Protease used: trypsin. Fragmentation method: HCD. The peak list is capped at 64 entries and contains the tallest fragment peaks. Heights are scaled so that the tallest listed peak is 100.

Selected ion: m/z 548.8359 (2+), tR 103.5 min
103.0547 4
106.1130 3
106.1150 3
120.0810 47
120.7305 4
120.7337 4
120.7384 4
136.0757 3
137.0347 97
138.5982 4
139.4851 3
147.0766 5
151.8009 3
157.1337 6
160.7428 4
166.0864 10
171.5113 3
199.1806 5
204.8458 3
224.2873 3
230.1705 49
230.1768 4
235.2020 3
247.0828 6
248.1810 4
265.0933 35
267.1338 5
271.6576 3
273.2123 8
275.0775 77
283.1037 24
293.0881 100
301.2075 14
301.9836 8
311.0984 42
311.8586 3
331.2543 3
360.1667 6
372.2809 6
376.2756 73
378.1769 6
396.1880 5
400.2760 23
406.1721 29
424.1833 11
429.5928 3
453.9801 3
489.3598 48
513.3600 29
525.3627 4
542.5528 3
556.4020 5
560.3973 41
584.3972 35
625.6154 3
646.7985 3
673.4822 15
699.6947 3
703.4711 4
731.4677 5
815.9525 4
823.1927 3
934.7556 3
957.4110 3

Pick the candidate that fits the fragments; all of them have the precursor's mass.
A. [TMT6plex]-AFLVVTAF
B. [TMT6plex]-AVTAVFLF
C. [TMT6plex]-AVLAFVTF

The answer is [TMT6plex]-AVLAFVTF, option C.

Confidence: almost certain, 99%
Ion assignments: immonium F (120.0810), y1+ (166.0864), tag ion (230.1705), y2+ (267.1338), a1+ (273.2123), b1+ (301.2075), a2+ (372.2809), b2+ (400.2760), b3+ (513.3600), a4+ (556.4020), b4+ (584.3972), a5+ (703.4711), b5+ (731.4677)